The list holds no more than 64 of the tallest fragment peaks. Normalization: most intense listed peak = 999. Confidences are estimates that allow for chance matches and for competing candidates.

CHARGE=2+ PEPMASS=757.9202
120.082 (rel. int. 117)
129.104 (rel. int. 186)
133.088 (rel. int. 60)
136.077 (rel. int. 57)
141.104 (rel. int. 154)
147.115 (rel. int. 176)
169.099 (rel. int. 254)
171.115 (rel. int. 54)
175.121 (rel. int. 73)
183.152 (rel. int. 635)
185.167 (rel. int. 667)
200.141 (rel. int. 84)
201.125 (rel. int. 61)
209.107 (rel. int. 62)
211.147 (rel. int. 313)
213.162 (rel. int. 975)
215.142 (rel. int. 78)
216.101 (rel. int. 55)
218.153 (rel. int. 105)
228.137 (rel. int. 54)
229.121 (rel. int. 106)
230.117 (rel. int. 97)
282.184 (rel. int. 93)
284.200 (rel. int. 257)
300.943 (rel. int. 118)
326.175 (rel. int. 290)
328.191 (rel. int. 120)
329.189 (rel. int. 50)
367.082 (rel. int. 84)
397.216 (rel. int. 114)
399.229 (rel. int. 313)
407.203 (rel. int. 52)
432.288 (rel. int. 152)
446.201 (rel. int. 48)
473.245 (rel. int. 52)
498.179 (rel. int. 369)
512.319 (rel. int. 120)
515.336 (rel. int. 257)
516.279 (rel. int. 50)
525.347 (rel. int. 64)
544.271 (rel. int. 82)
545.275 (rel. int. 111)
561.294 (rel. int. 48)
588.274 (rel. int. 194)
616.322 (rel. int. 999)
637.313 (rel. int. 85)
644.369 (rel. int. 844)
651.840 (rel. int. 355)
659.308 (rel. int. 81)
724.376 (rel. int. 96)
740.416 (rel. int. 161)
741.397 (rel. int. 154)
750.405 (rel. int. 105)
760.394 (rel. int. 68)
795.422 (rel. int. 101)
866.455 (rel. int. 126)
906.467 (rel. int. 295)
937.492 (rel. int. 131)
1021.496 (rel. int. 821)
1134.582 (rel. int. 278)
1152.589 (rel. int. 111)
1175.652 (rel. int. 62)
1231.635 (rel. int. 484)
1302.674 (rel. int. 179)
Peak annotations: 147.115 -> y1; 218.153 -> y2; 432.288 -> y4; 644.369 -> y6; 906.467 -> y8; 1021.496 -> y9; 1134.582 -> y10; 1231.635 -> y11; 616.322 -> y11^2; 1302.674 -> y12; 651.840 -> y12^2; 213.162 -> b2; 284.200 -> b3; 129.104 -> y1-H2O; 200.141 -> y2-H2O; 201.125 -> y2-NH3; 185.167 -> a2; 141.104 -> int AP-CO; 169.099 -> int AP; 171.115 -> int VA; 183.152 -> int PI-CO; 211.147 -> int PI; 215.142 -> int TL; 229.121 -> int ID; 282.184 -> int API; 326.175 -> int PID; 397.216 -> int APID; 473.245 -> int PIDF; 588.274 -> int PIDFD; 120.082 -> immonium F
Ranked matches: {"LVAPIDFDPDTLAK": "99%"}
Modifications: none; Formula: C70H111N15O22; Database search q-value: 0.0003; Precursor neutral mass: 1513.826 Da; Order taken from the database: L1-V2, F7-D8, P9-D10, T11-L12

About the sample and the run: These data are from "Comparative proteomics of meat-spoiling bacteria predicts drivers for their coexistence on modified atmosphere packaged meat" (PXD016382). Sample details: material: bacterial cells; medium: meat simulation medium; time: exponential growth phase. The proteins underwent trypsin digestion. The spectra come from Q Exactive HF-X, and fragmentation was by HCD.